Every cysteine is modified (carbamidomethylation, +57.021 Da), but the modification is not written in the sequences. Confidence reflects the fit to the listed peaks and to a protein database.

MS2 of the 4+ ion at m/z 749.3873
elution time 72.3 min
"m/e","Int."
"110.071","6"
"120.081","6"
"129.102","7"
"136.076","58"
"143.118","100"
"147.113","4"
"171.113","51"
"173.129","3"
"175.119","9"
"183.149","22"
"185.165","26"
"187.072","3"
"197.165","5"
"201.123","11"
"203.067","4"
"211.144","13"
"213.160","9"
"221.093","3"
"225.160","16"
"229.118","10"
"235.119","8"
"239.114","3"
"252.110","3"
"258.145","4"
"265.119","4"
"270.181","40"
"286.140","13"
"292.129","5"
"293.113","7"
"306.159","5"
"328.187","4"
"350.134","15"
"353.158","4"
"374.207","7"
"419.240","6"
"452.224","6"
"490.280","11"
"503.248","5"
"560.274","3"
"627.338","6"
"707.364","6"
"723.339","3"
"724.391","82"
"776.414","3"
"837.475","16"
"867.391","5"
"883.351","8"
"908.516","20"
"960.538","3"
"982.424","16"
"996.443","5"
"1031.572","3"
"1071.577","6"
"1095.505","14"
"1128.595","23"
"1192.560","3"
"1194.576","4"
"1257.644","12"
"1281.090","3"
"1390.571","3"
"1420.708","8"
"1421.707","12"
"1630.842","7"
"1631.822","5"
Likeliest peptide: GIVLDSGDGVTHNVPIYEGYALPHAIMR [0.99]
PTMs: none
Share of listed intensity explained: 84%
Cleavages seen: 15 of 27
Marked peaks: {"y_1": 175.119, "y_2": 306.159, "y_3": 419.240, "y_4": 490.280, "y_5": 627.338, "y_6": 724.391, "y_7": 837.475, "y_8": 908.516, "y_9": 1071.577, "y_10": 1128.595, "y_11": 1257.644, "y_12": 1420.708, "y_14": 1630.842, "b_2": 171.113, "b_3": 270.181, "y_6-NH3": 707.364, "a_2": 143.118, "internal-VT-CO": 173.129, "internal-PI-CO": 183.149, "internal-IV-CO": 185.165, "internal-EG": 187.072, "internal-VT": 201.123, "internal-DS": 203.067, "internal-PI": 211.144, "internal-IV": 213.160, "internal-GY": 221.093, "internal-LD": 229.118, "internal-PH": 235.119, "internal-TH": 239.114, "internal-HN": 252.110, "internal-GVT": 258.145, "internal-YE-CO": 265.119, "internal-GYA": 292.129, "internal-YE": 293.113, "internal-VLD": 328.187, "internal-YEG": 350.134, "internal-THN": 353.158, "internal-PIY": 374.207, "internal-VTHN": 452.224, "internal-PIYE": 503.248, "internal-PIYEG": 560.274, "internal-PIYEGY": 723.339, "imm(H)": 110.071, "imm(Y)": 136.076, "y_12 M+1": 1421.707}

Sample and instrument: Source organism: Homo sapiens. Recorded for this sample: clinical group: histologically normal; time: adult; material: rectum; extract: basic reversed-phase peptide fractionation; method: basic reversed-phase fractionation, LTQ Orbitrap Elite; fraction: 21. MS2 fragmentation method: HCD.